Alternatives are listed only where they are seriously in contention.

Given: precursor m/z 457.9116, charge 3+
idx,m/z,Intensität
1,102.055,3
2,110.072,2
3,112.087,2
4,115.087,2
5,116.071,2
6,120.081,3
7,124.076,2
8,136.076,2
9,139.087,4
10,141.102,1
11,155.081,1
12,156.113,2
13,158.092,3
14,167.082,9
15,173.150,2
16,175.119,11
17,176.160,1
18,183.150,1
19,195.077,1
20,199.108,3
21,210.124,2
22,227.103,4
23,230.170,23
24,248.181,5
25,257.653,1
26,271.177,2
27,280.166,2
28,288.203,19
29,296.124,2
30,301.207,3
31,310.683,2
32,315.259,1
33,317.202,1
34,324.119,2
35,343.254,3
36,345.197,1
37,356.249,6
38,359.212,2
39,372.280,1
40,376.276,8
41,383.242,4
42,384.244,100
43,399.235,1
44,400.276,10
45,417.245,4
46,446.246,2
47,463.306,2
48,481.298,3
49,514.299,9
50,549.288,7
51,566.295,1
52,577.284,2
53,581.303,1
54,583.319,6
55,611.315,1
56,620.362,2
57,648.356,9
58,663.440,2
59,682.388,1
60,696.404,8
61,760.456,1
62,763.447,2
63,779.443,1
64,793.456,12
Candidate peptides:
- (tmt)-PGPPLS(ph)PEIR | 0.99
Modifications: a TMT 6/10/11-plex tag on the N-terminus and phosphorylation on S6 | Formula: C56[13C]4H100N14[15N]O19P | Matched intensity: 66% | Cleavages seen: 6 of 9 | Source protein: Chromosome alignment-maintaining phosphoprotein 1 (CHAMP1, Q96JM3) | Species: Homo sapiens | Neutral mass: 1370.713 Da | Order not fixed by the main ion series: P1-G2, P4-S6
Fragment matches: immonium E 102.055; immonium R-NH3 112.087; internal-GP 155.081; y1-NH3 158.092; y1 175.119; internal-PE-CO 199.108; internal-PE 227.103; cleaved tag 230.170; y4++ 257.653; y2-NH3 271.177; y2 288.203; a2 356.249; b2 384.244; y3-H2O 399.235; y3 417.245; b3 481.298; y4 514.299; y5-H3PO4 583.319; y6-H3PO4 696.404; b6-H3PO4 760.456; y7-H3PO4 793.456

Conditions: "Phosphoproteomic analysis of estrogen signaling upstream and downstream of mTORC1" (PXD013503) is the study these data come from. Sample: Homo sapiens. Recorded for this sample: strain: MCF-7; material: cells; mixed conditions: estrogen; estrogen plus rapamycin. Data acquired on Q Exactive.